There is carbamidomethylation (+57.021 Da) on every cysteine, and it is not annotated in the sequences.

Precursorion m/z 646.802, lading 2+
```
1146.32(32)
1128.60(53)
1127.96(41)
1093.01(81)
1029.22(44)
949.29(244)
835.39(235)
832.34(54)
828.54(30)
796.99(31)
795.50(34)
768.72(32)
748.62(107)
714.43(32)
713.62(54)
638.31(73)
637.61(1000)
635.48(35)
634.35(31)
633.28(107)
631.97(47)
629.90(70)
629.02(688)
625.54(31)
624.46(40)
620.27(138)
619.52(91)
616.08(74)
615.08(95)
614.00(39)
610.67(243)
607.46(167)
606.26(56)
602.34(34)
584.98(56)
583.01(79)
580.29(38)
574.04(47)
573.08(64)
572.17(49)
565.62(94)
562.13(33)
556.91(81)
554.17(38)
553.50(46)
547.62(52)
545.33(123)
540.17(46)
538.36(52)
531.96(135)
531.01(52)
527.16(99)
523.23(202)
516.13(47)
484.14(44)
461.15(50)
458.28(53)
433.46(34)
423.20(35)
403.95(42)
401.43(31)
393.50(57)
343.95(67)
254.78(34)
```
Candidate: DDLNSDATNTVK
ID confidence: firm
Other candidates: n/a
Molecular formula: C51H85N15O24 | Explained intensity: 39% | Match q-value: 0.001 | Source protein: Glyoxal oxidase (M408DRAFT_77965, A0A0C3AT25) | Position in protein: 500-511 | Order not shown by the fragments: N9-V11
Annotated peaks: 461.15 y4 | 562.13 y5 | 633.28 y6 | 748.62 y7 | 835.39 y8 | 949.29 y9 | 531.96 y10^2+ | 343.95 b3 | 458.28 b4 | 832.34 b8 | 1146.32 b11 | 527.16 b5-H2O | 545.33 b5 or y5-NH3 | 637.61 precursor-H2O^2+ | 634.35 y6 iso1

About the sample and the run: Biological source: Serendipita vermifera MAFF 305830. Sample details: method: 2D LC-MS/MS, LTQ Orbitrap. Enzyme: trypsin. MS2 resolution: low (0.5 m/z tolerance).